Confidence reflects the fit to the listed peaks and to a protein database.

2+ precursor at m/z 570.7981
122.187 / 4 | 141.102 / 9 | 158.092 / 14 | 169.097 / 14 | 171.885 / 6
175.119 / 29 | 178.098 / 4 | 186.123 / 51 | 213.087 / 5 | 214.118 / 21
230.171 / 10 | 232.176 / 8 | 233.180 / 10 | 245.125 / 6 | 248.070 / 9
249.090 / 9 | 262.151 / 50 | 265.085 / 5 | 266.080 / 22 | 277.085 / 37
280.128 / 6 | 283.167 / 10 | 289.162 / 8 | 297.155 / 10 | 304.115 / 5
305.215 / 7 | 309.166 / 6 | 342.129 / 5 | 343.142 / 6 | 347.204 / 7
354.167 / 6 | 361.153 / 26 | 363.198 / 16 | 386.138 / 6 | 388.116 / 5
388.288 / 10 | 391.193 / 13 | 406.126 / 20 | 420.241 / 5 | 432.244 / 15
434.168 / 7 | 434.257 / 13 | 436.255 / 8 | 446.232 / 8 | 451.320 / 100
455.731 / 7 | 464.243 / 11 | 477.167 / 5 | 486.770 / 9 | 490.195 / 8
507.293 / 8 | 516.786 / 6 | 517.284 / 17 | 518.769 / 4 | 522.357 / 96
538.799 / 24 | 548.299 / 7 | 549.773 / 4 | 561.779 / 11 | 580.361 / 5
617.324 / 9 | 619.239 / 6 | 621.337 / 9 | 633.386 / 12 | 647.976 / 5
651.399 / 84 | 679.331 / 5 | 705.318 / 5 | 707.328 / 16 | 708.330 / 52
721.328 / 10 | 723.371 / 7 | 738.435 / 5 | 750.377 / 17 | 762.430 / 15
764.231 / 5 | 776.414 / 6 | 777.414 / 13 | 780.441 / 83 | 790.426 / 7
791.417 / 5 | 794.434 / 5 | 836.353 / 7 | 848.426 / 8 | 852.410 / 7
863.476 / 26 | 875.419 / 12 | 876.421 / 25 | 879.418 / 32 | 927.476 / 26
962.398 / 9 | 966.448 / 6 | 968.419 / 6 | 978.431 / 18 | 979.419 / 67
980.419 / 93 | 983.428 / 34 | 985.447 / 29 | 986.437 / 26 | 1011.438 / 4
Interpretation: NVM(+15.99)EEAK(+304.21)
Probability correct: 98%
PTMs: oxidation on M3 and a TMTpro tag on K7; Theoretical neutral mass: 1139.5817 Da; Mass error: -0.1 ppm; Backbone bonds with an ion: 5 of 6; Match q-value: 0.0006; Protein's organism: Mus musculus; Precursor neutral mass: 1139.582 Da
Interpreted peaks:
y1	451.320
y2	522.357
y3	651.399
y4	780.441
y5	927.476
y5 2+	464.243
b2	214.118
b3	361.153
b4	490.195
b5	619.239
y3-H2O	633.386
y4-H2O	762.430
y5-CH4SO	863.476
y5-CH4SO 2+	432.244
y5-NH3 2+	455.731
b3-CH4SO	297.155
b3-H2O	343.142
a2	186.123
prec-CH4SO 2+	538.799
int M(+15.99)EE-H2O	388.116
int M(+15.99)EE	406.126
int M(+15.99)EEA	477.167
cleaved tag	305.215

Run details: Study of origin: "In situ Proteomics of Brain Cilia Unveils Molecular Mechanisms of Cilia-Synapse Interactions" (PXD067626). This sample is of Mus musculus origin. Sample details: extract: streptavidin-enriched biotinylated proteins; fraction: fraction 1. Protease: trypsin. Tandem mass spectra were obtained by HCD.